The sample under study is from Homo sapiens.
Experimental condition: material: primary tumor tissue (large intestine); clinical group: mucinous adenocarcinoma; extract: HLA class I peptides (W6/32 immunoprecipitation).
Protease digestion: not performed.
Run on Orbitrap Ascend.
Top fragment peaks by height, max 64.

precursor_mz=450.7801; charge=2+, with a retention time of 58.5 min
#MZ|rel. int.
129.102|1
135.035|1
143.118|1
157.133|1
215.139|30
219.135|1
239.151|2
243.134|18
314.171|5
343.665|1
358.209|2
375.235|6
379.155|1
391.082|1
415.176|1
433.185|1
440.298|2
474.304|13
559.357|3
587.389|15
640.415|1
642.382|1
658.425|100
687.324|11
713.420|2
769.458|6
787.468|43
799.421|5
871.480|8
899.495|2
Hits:
* IEALVRTV (99%)
Elemental formula: C40H73N11O12; Theoretical neutral mass: 899.5440 Da; Explained intensity: 85%; Cleavages seen: 6 of 7; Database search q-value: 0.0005; From protein: Catenin beta-1 (CTNNB1, P35222); Taxon: Homo sapiens; Order not shown by the fragments: T7-V8
Annotation:
215.139  a2
219.135  y2
243.134  b2
314.171  b3
358.209  y3-NH3
375.235  y3
440.298  ALVR internal
474.304  y4
587.389  y5
640.415  y6-H2O
658.425  y6
769.458  y7-H2O
787.468  y7